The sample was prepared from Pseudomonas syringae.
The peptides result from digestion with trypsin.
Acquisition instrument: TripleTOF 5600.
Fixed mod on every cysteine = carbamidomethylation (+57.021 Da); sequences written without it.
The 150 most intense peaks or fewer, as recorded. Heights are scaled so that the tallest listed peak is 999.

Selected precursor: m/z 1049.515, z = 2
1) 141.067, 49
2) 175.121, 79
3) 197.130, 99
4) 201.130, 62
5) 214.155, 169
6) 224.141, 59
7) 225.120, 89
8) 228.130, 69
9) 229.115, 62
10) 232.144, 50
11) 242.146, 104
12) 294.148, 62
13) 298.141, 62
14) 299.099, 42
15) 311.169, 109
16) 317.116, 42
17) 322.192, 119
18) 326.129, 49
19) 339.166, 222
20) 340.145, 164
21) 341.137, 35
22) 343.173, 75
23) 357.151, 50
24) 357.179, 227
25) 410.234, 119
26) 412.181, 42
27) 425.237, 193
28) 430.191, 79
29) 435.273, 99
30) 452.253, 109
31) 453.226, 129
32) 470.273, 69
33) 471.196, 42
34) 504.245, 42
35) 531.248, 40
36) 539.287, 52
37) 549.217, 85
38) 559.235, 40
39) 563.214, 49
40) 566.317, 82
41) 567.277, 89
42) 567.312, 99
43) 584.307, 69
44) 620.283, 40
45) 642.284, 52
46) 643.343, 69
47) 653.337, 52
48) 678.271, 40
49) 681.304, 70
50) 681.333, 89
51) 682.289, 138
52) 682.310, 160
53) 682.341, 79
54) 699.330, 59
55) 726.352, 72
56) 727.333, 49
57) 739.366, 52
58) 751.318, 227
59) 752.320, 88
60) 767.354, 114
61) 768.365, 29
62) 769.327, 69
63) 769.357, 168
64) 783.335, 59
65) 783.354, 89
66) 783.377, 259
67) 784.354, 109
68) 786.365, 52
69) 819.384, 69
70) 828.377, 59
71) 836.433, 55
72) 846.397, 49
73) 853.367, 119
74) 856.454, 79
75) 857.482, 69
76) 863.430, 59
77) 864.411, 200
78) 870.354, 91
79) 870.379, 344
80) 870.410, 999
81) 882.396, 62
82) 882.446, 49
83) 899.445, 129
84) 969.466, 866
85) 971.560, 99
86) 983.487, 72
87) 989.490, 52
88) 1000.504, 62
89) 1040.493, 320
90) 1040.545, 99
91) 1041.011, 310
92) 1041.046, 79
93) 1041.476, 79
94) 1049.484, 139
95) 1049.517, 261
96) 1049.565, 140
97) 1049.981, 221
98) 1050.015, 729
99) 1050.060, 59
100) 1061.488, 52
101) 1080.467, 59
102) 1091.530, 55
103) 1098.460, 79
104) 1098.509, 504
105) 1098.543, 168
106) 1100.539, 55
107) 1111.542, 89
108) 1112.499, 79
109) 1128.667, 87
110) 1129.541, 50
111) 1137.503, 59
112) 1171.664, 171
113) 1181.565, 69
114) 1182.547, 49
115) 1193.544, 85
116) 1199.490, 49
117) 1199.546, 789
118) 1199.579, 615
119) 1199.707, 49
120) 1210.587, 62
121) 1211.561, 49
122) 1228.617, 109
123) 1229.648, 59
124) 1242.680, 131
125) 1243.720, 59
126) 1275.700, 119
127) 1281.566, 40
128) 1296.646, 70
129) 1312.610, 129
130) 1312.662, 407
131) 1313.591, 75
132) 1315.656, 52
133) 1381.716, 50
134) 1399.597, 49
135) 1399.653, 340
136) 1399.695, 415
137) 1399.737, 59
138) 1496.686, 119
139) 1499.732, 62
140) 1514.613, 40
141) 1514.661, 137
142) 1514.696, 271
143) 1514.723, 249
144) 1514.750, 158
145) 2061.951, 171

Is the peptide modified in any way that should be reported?
No reportable modification.

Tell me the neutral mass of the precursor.
(m/z − 1.00728) × 2 = 2097.015 Da.

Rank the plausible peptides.
QLDLNDSLTEVSGCMLFR (prob. 0.90)

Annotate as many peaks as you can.
175.121 = y1 | 214.155 = a2 | 224.141 = b2-H2O | 225.120 = b2-NH3 | 242.146 = b2 | 322.192 = y2 | 339.166 = b3-H2O | 340.145 = b3-NH3 | 357.179 = b3 | 435.273 = y3 | 452.253 = b4-H2O | 453.226 = b4-NH3 | 566.317 = y4 | 567.277 = b5-NH3 | 584.307 = b5 | 681.333 = b6-H2O | 682.310 = b6-NH3 | 682.341 = b6-H2O+i | 699.330 = b6 | 726.352 = y5 | 769.327 = b7-NH3 | 783.354 = y6 | 786.365 = b7 | 853.367 = y7-NH3 | 870.410 = y7 | 899.445 = b8 | 969.466 = y8 | 983.487 = b9-NH3 | 1000.504 = b9 | 1040.493 = p-H2O²⁺ | 1041.011 = p-NH3²⁺ | 1098.509 = y9 | 1111.542 = b10-H2O | 1112.499 = b10-NH3 | 1129.541 = b10 | 1181.565 = y10-H2O | 1182.547 = y10-NH3 | 1199.546 = y10 | 1210.587 = b11-H2O | 1211.561 = b11-NH3 | 1228.617 = b11 | 1312.662 = y11 | 1315.656 = b12 | 1399.653 = y12 | 1496.686 = y13-H2O | 1514.696 = y13

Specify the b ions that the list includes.
b2, b3, b5, b6, b7, b8, b9, b10, b11 and b12.

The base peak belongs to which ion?
Ion y7 is the peak at m/z 870.410: the last 7 residues (SGCMLFR), charge 1+.